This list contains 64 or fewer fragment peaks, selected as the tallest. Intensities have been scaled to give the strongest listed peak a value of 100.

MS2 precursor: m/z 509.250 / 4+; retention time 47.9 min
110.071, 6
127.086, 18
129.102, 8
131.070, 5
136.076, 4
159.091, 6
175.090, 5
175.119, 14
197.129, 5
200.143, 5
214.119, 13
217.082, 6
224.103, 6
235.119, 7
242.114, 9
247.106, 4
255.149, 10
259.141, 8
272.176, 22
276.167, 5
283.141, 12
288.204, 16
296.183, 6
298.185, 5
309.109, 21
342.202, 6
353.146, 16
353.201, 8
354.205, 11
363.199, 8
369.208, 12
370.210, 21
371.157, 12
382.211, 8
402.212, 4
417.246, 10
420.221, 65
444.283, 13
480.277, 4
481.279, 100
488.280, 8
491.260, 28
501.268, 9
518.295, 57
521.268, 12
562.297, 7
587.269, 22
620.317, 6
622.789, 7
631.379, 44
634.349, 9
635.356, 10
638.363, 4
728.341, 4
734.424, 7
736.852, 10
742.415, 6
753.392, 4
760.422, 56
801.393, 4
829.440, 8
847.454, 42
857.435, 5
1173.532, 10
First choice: WLPHVQHQTETDAAGSTR
ID confidence: fairly confident
Lower-ranked matches: none close
Modified residues: none
Molecular formula: C87H132N28O29
Calculated monoisotopic mass: 2032.9715 Da
Bond coverage: 6 of 17
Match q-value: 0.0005
From protein: ESX-1 secretion system protein EccCa1 (eccCa1, P9WNB3)
Position in protein: 273-290
Taxon: Mycobacterium tuberculosis
Assignments:
420.221,y4
491.260,y5
272.176,a2
175.119,y1
736.852,b12++
259.141,y2-NH3
363.199,y3
562.297,y6
110.071,immonium H
159.091,immonium W
276.167,y2
728.341,b12-NH3++
402.212,y4-H2O

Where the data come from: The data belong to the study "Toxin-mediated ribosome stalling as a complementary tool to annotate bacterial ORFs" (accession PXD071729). This one is from Mycobacterium tuberculosis H37Rv. The protease here was trypsin. Analysis was carried out on Orbitrap Eclipse.